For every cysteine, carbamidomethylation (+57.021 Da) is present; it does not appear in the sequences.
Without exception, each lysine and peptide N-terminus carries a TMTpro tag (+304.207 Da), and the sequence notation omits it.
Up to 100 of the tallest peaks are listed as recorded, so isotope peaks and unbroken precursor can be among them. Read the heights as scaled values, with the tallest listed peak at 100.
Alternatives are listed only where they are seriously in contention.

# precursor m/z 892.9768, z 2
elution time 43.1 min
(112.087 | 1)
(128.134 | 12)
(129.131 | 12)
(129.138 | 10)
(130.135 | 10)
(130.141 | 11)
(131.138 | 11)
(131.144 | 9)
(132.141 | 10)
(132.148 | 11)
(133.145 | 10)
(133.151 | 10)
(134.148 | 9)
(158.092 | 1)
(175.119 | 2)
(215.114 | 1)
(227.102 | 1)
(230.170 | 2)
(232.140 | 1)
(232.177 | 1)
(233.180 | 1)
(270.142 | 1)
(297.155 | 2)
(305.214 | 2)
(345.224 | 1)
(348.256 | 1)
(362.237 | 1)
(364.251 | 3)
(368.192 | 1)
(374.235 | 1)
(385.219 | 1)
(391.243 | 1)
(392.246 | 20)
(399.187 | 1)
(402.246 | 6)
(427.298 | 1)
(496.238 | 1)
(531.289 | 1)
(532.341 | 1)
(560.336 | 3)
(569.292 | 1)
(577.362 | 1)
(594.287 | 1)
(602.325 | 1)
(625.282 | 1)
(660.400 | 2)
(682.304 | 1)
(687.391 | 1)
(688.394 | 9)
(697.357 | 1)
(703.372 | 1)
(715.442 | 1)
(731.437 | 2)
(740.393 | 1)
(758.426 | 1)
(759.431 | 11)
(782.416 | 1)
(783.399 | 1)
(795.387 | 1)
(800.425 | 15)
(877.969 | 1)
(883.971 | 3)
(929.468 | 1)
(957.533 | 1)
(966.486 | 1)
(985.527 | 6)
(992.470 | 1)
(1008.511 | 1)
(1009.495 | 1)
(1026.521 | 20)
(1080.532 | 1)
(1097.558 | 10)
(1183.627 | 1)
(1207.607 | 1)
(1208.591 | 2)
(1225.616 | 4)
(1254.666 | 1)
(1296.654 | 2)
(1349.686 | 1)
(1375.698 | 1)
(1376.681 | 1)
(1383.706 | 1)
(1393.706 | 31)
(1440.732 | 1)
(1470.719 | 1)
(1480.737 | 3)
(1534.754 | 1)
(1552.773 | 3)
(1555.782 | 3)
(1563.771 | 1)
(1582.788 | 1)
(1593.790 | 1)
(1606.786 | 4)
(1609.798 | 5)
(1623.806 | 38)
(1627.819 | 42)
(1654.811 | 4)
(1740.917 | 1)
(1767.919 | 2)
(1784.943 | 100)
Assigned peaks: 112.087 (immonium R-NH3), 128.134 (tag reporter), 129.131 (tag reporter), 129.138 (tag reporter), 130.135 (tag reporter), 130.141 (tag reporter), 131.138 (tag reporter), 131.144 (tag reporter), 132.141 (tag reporter), 132.148 (tag reporter), 133.145 (tag reporter), 133.151 (tag reporter), 134.148 (tag reporter), 158.092 (y1-NH3), 175.119 (y1), 215.114 (y2-NH3), 227.102 (internal PE), 232.140 (y2), 297.155 (internal PAQ), 305.214 (cleaved tag), 345.224 (y3), 364.251 (a1), 368.192 (internal PAQA), 385.219 (y4-NH3), 392.246 (b1), 399.187 (internal EPTA), 402.246 (y4), 496.238 (internal PEPTA), 531.289 (y5), 532.341 (a3), 560.336 (b3), 569.292 (internal PTAEGL), 594.287 (internal PAQAPE), 602.325 (y6), 625.282 (internal PEPTAE), 660.400 (a4), 688.394 (b4), 697.357 (y14²⁺), 703.372 (y7), 731.437 (a5), 759.431 (b5), 782.416 (y8-H2O), 783.399 (y8-NH3), 800.425 (y8), 883.971 (prec-H2O²⁺), 929.468 (y9), 957.533 (a7), 985.527 (b7), 1008.511 (y10-H2O), 1009.495 (y10-NH3), 1026.521 (y10), 1080.532 (y11-NH3), 1097.558 (y11), 1183.627 (b9), 1207.607 (y12-H2O), 1208.591 (y12-NH3), 1225.616 (y12), 1254.666 (b10), 1296.654 (y13), 1375.698 (y14-H2O), 1376.681 (y14-NH3), 1383.706 (b11), 1393.706 (y14), 1440.732 (b12), 1784.943 (prec)
Likeliest peptide: SPAQAPEPTAEGLGR
Confidence in the match: secure
Monoisotopic mass: 1783.9389 Da; Precursor error: +0.1 ppm; Measured neutral mass: 1783.939 Da

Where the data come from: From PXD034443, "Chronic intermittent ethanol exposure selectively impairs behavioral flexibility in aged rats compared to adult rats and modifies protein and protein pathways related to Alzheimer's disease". Biological source: Rattus norvegicus. The sample: material: hippocampus; time: aged (70 weeks old at start); tmt mix: ethanol gavage and water gavage rats; fraction: 13. Peptides were produced with trypsin as the protease. The instrument was Q Exactive HF.